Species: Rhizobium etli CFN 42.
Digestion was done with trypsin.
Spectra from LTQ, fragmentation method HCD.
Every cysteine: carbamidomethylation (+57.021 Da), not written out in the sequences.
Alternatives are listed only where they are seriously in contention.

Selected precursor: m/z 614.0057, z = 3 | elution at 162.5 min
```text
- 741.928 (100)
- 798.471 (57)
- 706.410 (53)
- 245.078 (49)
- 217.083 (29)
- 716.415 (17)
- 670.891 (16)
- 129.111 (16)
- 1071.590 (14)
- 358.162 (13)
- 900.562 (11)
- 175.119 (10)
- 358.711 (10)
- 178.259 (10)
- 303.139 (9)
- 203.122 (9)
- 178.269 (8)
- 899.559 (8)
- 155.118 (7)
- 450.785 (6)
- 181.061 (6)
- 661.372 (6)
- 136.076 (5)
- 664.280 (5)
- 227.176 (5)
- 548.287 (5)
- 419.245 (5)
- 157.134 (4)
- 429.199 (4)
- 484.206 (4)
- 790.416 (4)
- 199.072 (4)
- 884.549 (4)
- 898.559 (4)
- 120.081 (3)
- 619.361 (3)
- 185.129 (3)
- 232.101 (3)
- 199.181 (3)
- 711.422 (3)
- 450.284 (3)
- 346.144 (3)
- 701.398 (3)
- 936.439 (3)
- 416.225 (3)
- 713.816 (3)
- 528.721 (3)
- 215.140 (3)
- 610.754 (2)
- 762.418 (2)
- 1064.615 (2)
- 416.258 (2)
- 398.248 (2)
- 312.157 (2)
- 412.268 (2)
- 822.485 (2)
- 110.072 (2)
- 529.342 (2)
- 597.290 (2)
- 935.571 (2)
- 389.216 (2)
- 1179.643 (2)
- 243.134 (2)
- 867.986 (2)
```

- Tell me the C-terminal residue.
  R (arginine).

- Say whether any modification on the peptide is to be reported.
  No, none.

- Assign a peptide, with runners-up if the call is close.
  DELAAIRPAIEIELMR, secure

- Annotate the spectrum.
  157.134 [internal LA-CO] | 175.119 [y1] | 185.129 [internal LA] | 215.140 [internal EL-CO] | 217.083 [a2] | 243.134 [internal EL] | 245.078 [b2] | 358.162 [b3] | 412.268 [internal AAIR] | 419.245 [y3] | 429.199 [b4] | 548.287 [y4] | 661.372 [y5] | 670.891 [y11++] | 706.410 [y12++] | 741.928 [y13++] | 790.416 [y6] | 798.471 [y14++] | 1071.590 [y9] | 1179.643 [b11]